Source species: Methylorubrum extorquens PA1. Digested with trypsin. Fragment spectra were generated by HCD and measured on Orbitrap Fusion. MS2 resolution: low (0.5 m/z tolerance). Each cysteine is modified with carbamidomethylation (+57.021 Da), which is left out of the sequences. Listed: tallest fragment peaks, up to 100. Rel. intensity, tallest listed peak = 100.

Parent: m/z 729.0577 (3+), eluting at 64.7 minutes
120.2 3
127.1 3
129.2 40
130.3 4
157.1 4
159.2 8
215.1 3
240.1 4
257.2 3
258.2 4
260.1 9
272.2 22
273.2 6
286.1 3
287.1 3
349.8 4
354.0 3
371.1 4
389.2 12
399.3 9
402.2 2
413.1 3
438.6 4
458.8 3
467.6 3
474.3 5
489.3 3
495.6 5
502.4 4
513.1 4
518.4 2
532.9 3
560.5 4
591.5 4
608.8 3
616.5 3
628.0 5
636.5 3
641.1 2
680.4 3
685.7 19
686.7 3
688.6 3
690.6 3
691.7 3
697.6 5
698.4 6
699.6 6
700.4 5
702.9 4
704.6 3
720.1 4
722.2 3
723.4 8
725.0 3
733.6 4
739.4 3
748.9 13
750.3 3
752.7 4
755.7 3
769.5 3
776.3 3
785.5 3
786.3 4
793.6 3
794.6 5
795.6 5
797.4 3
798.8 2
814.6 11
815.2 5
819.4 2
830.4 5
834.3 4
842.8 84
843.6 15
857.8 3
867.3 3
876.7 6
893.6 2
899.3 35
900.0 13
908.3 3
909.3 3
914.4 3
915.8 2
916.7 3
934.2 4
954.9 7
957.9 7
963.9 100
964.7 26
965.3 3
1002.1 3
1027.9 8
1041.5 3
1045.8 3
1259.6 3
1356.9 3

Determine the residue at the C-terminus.
That is arginine (R).

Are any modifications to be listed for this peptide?
No modification to report.

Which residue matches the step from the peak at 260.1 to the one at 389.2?
The spacing comes out at 129.1. That corresponds to glutamate (E), residue mass 129.0.

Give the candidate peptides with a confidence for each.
{"MKEIGMGALLAVAQGSAREPR": 0.99}

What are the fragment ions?
b2 (260.1) | y2 (272.2) | b3 (389.2) | y20 3+ (685.7) | y14 2+ (720.1) | y15 2+ (748.9) | y17 2+ (842.8) | y18 2+ (899.3) | y19 2+ (963.9) | y20 2+ (1027.9)

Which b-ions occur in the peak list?
b2 and b3.